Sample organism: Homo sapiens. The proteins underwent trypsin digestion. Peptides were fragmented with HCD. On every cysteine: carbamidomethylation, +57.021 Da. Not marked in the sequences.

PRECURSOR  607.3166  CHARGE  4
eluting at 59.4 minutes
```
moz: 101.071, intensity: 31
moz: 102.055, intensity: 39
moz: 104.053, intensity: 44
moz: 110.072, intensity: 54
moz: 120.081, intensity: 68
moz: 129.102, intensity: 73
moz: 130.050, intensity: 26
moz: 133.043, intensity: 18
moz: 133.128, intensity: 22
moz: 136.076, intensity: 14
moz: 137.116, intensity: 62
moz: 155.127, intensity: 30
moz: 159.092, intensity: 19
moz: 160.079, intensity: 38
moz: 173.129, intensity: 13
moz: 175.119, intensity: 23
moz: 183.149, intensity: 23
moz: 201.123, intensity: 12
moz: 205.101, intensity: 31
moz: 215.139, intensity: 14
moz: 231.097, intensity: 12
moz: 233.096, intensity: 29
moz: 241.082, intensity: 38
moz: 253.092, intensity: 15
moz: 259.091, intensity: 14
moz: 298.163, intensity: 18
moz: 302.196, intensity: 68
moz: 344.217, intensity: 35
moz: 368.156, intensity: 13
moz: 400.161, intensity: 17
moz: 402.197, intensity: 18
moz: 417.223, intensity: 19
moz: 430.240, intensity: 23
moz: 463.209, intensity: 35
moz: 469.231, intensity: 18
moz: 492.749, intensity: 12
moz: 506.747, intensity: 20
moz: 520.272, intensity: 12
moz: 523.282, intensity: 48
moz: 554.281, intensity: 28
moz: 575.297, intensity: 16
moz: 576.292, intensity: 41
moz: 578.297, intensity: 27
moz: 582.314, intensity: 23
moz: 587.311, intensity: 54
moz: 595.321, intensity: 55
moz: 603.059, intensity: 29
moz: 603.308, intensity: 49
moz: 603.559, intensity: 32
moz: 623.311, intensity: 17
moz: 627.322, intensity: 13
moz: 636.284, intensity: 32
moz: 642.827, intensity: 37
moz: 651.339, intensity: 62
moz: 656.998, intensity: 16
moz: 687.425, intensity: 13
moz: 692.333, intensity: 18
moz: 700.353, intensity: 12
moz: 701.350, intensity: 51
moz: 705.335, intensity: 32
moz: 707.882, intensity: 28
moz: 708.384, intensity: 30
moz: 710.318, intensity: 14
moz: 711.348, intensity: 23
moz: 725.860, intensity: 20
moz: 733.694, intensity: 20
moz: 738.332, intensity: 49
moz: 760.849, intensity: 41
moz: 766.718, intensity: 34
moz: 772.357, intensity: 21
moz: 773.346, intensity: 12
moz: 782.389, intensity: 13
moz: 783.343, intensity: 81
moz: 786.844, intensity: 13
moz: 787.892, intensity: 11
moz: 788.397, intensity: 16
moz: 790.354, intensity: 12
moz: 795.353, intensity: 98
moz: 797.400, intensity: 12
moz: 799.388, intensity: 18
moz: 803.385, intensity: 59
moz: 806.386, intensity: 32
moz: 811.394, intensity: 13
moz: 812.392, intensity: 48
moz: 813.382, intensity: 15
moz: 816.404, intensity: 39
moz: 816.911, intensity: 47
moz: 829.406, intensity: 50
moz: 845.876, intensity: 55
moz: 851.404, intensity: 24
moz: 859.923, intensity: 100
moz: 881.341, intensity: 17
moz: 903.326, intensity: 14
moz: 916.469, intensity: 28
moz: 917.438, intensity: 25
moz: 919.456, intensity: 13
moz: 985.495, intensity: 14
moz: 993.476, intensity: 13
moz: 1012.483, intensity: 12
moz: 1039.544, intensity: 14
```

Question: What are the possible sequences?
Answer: {"KVTEHLSGCIQQWGDSVLGRR": "almost certain, 99%"}

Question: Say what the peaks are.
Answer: immonium Q = 101.071 | immonium E = 102.055 | immonium H = 110.072 | immonium C(cam) = 133.043 | immonium W = 159.092 | y1 = 175.119 | b5 2+ = 298.163 | y6 2+ = 344.217 | int(TEH) = 368.156 | y8 2+ = 430.240 | b9 2+ = 506.747 | y9 2+ = 523.282 | b10-H2O 2+ = 554.281 | b5-NH3 = 578.297 | y10 2+ = 587.311 | b5 = 595.321 | prec-NH3 4+ = 603.059 | prec-NH3 4+ 13C = 603.308 | prec-NH3 4+ 13C2 = 603.559 | b11 2+ = 627.322 | y11-NH3 2+ = 642.827 | y11 2+ = 651.339 | y17 3+ = 656.998 | y6 = 687.425 | y12 2+ = 707.882 | y12 2+ 13C = 708.384 | y19 3+ = 733.694 | y20 3+ = 766.718 | y13 2+ = 787.892 | y13 2+ 13C = 788.397 | y14 2+ = 816.404 | y14 2+ 13C = 816.911 | y15-NH3 2+ = 851.404 | y15 2+ = 859.923 | y16 2+ = 916.469 | b9 = 1012.483

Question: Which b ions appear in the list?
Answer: b5, b9 and b11.

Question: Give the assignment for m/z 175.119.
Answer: The peak at m/z 175.119 belongs to y1, i.e. the last residue (R), charge 1+.

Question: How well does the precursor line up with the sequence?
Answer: The calculated m/z comes out at 607.3144, for an error of +3.6 ppm.

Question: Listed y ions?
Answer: y1, y6, y8, y9, y10, y11, y12, y13, y14, y15, y16, y17, y19 and y20.